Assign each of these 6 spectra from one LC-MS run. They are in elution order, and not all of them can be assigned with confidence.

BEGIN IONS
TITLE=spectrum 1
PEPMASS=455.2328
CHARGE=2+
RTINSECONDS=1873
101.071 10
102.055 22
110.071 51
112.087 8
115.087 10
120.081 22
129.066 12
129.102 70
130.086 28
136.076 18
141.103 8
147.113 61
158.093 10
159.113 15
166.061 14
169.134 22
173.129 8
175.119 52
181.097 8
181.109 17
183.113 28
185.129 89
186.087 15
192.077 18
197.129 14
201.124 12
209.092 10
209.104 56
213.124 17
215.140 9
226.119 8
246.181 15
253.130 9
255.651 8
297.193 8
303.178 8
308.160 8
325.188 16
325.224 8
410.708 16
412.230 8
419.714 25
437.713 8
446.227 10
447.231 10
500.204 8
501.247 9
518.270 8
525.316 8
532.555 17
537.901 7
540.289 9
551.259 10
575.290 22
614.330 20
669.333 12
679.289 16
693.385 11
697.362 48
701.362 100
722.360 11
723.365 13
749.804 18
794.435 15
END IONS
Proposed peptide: AHSIYYR (high, 85%) or none of these (very low, 15%)
Fragment assignments: 701.362: y5+, 209.104: b2+, 175.119: y1+, 110.071: H immonium, 419.714: y6++, 614.330: y4+, 136.076: Y immonium, 181.109: a2+, 410.708: y6-H2O++, 446.227: parent-H2O++, 158.093: y1-NH3+, 501.247: y3+, 112.087: R-NH3 immonium

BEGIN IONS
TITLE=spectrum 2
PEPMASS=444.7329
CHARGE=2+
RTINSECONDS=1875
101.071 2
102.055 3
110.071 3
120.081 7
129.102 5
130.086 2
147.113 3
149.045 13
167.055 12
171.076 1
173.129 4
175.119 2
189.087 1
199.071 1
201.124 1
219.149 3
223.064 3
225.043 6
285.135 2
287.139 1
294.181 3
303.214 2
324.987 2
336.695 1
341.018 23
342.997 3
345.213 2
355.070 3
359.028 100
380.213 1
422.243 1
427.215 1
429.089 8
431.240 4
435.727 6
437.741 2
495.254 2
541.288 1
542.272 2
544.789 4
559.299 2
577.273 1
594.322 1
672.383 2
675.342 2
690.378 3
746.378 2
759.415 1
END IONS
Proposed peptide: ESLQHFK (moderate, 65%) or ESIQHFK (very low, 30%)
Fragment assignments for the first candidate: 120.081: F immonium, 435.727: parent-H2O++, 129.102: y1-H2O+, 431.240: y3+, 147.113: y1+, 294.181: y2+, 110.071: H immonium, 102.055: a1+, 542.272: y4-NH3+, 101.071: Q immonium, 559.299: y4+, 672.383: y5+, 130.086: y1-NH3+, 199.071: b2-H2O+, 189.087: a2+, 577.273: b5-H2O+, 380.213: y6++, 759.415: y6+, 541.288: y4-H2O+, 336.695: y5++

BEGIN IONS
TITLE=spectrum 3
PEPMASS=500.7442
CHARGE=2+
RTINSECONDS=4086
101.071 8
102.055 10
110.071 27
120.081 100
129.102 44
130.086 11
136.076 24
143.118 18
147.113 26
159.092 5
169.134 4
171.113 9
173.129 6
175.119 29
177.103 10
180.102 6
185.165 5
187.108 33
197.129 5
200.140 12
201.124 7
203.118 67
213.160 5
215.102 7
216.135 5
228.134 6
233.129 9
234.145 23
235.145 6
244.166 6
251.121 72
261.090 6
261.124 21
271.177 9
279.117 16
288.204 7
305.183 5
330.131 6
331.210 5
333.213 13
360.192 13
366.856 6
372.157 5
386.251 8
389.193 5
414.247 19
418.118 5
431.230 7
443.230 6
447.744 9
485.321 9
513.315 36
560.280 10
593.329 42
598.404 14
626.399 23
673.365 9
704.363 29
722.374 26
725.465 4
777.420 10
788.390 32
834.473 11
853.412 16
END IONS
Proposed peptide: FMEPYVSK (high, 95%)
Fragment assignments: 120.081: F immonium, 251.121: a2+, 129.102: y1-H2O+, 593.329: y5+, 704.363: y6-H2O+, 147.113: y1+, 722.374: y6+, 136.076: Y immonium, 234.145: y2+, 853.412: y7+, 279.117: b2+, 333.213: y3+, 360.192: internal PYV, 130.086: y1-NH3+, 102.055: E immonium, 216.135: y2-H2O+

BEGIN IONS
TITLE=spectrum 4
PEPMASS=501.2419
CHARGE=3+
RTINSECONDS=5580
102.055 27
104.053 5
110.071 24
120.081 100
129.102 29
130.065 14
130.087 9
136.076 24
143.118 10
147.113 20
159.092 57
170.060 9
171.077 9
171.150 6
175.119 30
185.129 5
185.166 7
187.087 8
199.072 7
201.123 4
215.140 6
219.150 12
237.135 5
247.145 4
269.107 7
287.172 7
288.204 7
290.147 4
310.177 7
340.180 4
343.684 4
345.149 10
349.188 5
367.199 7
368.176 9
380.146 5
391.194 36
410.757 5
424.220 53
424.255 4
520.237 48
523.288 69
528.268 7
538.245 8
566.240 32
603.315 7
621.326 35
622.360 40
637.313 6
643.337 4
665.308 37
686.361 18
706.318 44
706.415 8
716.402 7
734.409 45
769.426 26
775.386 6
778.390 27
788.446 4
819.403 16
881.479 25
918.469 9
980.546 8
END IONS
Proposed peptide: ESVMHVIWETDR (very high, 99%)
Fragment assignments: 159.092: W immonium, 520.237: y4+, 706.318: y5+, 665.308: b6-H2O+, 391.194: y3+, 566.240: b5-H2O+, 175.119: y1+, 102.055: a1+, 778.390: b7-H2O+, 110.071: H immonium, 819.403: y6+, 345.149: y5-NH3++, 368.176: internal VMH, 918.469: y7+, 199.072: b2-H2O+, 528.268: y8++, 104.053: M immonium, 290.147: y2+

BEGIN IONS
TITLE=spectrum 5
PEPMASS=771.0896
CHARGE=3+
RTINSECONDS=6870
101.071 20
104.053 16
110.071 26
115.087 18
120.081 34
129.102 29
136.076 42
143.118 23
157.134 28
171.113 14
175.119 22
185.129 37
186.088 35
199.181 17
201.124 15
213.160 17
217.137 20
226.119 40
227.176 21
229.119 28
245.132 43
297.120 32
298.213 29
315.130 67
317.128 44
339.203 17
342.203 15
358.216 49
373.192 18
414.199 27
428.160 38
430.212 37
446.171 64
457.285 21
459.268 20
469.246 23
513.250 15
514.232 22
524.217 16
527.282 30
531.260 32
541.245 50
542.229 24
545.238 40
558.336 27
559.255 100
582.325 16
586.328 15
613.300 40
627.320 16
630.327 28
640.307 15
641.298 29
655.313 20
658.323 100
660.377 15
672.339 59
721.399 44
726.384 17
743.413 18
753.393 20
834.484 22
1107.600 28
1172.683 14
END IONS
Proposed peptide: no peptide assigned

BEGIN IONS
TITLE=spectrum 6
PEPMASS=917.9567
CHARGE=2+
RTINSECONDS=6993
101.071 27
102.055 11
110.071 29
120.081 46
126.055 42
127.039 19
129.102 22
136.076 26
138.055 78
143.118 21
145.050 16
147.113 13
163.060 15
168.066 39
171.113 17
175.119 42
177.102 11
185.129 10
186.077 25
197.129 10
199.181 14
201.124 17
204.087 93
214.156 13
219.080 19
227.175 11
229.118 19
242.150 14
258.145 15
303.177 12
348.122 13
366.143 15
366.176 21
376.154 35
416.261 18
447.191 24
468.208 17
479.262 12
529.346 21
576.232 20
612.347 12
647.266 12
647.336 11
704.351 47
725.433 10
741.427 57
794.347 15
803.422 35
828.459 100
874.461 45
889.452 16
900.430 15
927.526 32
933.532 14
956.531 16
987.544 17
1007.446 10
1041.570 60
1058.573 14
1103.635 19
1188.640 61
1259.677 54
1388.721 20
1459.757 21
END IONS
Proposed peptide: not identified

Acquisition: The sample: organism: Phelipanche ramosa; material: seeds. The peptides result from digestion with trypsin. Fragmentation: HCD; instrument: Orbitrap Exploris 240.